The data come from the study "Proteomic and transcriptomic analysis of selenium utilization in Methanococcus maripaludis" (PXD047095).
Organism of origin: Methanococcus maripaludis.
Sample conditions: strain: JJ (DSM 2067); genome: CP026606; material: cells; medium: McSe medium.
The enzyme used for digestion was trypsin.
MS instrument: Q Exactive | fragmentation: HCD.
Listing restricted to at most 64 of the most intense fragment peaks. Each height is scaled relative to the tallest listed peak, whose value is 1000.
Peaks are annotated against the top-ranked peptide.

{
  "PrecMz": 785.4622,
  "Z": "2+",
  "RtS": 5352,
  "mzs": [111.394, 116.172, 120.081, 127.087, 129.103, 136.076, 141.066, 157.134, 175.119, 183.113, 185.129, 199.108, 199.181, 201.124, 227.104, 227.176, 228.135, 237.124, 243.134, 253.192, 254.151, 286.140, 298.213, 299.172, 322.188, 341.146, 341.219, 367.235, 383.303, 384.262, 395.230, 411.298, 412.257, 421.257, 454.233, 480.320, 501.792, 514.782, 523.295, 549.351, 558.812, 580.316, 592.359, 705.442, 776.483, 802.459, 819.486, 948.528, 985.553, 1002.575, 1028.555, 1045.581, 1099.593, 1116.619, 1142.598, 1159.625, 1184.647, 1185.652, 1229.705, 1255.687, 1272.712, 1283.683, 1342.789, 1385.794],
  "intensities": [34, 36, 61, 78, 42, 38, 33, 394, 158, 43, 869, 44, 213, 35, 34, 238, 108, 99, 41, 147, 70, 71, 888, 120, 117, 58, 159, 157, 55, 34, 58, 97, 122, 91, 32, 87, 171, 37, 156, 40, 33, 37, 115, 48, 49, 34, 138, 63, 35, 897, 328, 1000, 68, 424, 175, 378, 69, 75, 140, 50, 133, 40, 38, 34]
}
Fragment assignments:
175.119  y1
322.188  y2
421.257  y3
592.359  y4
705.442  y5
819.486  y6
948.528  y7
1045.581  y8
523.295  y8²⁺
1159.625  y9
580.316  y9²⁺
1272.712  y10
1385.794  y11
185.129  b2
298.213  b3
411.298  b4
802.459  y6-NH3
1028.555  y8-NH3
514.782  y8-NH3²⁺
1142.598  y9-NH3
1255.687  y10-NH3
157.134  a2
383.303  a4
199.108  internal-PE-CO
199.181  internal-IL-CO
227.104  internal-PE
227.176  internal-IL
228.135  internal-LN
341.146  internal-NPE
341.219  internal-LLN
384.262  internal-IK[Carbamyl]V
454.233  internal-LNPE
120.081  immonium F
Rank 1: AILLNPENIK[Carbamyl]VFR [90%]
PTMs: carbamylation on K10; Molecular formula: C72H120N20O19; Precursor neutral mass: 1568.910 Da; Stretches of unproven order: A1-I2